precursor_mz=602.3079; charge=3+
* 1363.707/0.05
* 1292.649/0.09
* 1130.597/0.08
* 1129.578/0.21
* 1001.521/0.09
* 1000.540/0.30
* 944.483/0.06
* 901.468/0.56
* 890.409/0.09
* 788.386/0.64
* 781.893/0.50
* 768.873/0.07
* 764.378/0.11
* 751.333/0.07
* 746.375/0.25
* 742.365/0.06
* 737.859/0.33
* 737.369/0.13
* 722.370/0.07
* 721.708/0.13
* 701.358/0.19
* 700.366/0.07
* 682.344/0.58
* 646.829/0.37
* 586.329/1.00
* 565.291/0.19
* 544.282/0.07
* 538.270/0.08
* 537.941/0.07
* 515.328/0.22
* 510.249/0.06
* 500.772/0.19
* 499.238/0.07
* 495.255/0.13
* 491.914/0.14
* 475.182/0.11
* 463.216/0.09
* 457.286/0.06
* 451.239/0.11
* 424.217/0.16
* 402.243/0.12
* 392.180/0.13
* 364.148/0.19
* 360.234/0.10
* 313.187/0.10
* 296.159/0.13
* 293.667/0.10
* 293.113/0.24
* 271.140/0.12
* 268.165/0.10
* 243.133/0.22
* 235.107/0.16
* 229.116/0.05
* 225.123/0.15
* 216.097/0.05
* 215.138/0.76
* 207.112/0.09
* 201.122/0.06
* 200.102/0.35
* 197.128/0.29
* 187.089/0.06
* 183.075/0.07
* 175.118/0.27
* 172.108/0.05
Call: ELAQAYEVLSDPEK[Carbamidomethyl]R [0.70]; or ELAQAYEVLSDPE[Carbamidomethyl]KR [0.20]
Peak identities for the leading candidate: y4 (586.329), a2 (215.138), y6 (788.386), y11^2+ (682.344), y7 (901.468), y13^2+ (781.893), y10^2+ (646.829), AQ internal (200.102), y12-NH3^2+ (737.859), y8 (1000.540), y1 (175.118), y12^2+ (746.375), YE internal (293.113), b2 (243.133), y9 (1129.578), y9^2+ (565.291), y8^2+ (500.772), y5 (701.358), AYE internal (364.148), b4-H2O (424.217), AY internal (235.107), b2-H2O (225.123), YEV internal (392.180), b5-H2O (495.255), y12-H2O^2+ (737.369), b3-H2O (296.159), AQA internal (271.140), y7^2+ (451.239), y4^2+ (293.667), y2 (360.234), LAQ internal (313.187), y10 (1292.649), AY-CO internal (207.112), AYEV internal (463.216), LS internal (201.122), EV internal (229.116), y2-NH3^2+ (172.108)

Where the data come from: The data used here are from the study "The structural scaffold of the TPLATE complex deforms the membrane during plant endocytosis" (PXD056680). The sample was obtained from Arabidopsis thaliana. The study determines the structure and flexibility of the plant TPLATE endocytic complex by integrative structural approaches including crosslinking mass spectrometry. The protease used was trypsin.